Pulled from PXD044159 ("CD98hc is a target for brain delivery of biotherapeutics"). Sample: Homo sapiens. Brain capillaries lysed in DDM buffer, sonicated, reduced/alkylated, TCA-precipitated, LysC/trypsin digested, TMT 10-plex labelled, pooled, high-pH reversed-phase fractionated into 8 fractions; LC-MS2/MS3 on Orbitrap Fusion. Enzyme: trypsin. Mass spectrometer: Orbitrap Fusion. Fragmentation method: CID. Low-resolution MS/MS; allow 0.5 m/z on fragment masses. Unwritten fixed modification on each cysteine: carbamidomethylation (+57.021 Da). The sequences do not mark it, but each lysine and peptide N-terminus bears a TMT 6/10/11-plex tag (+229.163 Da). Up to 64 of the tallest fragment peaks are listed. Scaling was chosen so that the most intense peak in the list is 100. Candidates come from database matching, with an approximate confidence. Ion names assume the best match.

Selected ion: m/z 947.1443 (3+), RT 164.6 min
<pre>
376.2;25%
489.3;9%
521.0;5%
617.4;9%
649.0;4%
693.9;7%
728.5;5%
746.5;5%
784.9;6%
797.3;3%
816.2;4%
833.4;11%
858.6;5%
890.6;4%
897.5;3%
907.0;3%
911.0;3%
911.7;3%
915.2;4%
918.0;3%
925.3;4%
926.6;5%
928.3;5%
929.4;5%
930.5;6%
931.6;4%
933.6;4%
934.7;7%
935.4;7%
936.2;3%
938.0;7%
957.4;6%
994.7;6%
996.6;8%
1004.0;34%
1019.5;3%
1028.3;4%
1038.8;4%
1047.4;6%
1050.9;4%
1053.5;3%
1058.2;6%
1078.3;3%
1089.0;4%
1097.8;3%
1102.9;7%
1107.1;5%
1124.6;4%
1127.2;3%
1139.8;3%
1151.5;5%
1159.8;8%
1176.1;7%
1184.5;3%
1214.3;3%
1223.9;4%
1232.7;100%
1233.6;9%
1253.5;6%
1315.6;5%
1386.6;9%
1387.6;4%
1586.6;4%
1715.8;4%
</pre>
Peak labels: y1 376.2, y2 489.3, y3 617.4, b11++ 693.9, y4 746.5, b13-H2O++ 784.9, b5 797.3, y5 833.4, b14++ 858.6, b6 957.4, y6 996.6, b16++ 1004.0, b17++ 1047.4, y7 1124.6, y19++ 1159.8, b19++ 1176.1, b9-H2O 1184.5, b20++ 1232.7, y8 1253.5, b10 1315.6, b11 1386.6, b11 iso1 1387.6, b13 1586.6, b14 1715.8
Shortlist:
  YEFGACTGSLASLEQYSEQLK | confident, 99%
Modified residues: only the fixed ones | Chemical formula: C120[13C]8H197N27[15N]2O41S | Monoisotopic mass: 2838.4152 Da | Intensity explained: 62% | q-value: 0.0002 | Protein match: D-glutamate cyclase, mitochondrial (DGLUCY, Q7Z3D6) | Position in protein: 95-115 | Taxon: Homo sapiens | Neutral mass: 2838.411 Da | Order not fixed by the main ion series: Y1-E2, F3-A5, T7-L10, S12-L13